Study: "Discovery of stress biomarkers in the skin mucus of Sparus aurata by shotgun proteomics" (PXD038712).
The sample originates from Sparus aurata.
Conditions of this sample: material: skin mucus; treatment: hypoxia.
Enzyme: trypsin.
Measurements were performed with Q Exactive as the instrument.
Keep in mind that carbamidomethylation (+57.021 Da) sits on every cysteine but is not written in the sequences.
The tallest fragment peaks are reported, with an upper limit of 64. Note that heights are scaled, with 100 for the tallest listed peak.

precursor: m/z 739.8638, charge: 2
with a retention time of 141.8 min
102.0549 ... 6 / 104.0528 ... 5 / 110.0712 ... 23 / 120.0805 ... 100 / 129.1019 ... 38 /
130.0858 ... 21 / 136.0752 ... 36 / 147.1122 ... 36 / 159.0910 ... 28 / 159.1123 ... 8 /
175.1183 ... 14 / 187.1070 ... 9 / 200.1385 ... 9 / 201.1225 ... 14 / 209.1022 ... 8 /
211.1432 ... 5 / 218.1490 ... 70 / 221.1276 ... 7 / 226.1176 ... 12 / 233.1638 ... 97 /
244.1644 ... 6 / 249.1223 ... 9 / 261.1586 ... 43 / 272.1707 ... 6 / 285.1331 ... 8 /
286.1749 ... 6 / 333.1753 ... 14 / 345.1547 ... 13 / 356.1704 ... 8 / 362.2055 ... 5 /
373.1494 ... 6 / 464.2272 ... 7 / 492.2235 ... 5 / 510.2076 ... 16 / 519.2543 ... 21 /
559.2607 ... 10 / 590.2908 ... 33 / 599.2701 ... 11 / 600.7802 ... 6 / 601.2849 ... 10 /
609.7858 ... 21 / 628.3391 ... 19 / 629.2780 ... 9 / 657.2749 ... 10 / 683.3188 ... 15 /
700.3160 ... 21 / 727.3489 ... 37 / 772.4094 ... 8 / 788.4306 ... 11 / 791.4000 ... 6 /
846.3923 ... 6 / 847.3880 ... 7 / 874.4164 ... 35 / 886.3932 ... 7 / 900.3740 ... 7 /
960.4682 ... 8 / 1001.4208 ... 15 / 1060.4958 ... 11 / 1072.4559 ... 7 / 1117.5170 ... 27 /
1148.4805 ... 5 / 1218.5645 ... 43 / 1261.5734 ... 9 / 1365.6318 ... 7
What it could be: {"IFTGWFHAWDAK": "99%"}
Modifications: none; Elemental formula: C74H95N17O16; Calculated monoisotopic mass: 1477.7143 Da; Bonds covered: 11 of 11; From protein: Scinderin like a (scinla, A0A671V506); Organism: Sparus aurata; Order not fixed by the main ion series: none
Identified fragments: 147.11 y(1) | 218.15 y(2) | 333.18 y(3) | 519.25 y(4) | 590.29 y(5) | 727.35 y(6) | 874.42 y(7) | 1060.50 y(8) | 1117.52 y(9) | 559.26 y(9)²⁺ | 1218.56 y(10) | 609.79 y(10)²⁺ | 1365.63 y(11) | 683.32 y(11)²⁺ | 261.16 b(2) | 362.21 b(3) | 960.47 b(8) | 1261.57 b(10) | 129.10 y(1)-H2O | 130.09 y(1)-NH3 | 200.14 y(2)-H2O | 201.12 y(2)-NH3 | 600.78 y(10)-H2O²⁺ | 233.16 a(2) | 209.10 internal HA | 221.13 internal FT-CO | 249.12 internal FT | 285.13 internal FH | 345.15 internal TGW | 356.17 internal FHA | 373.15 internal AWD | 492.22 internal FTGW | 510.21 internal HAWD | 110.07 imm. H | 120.08 imm. F | 159.09 imm. W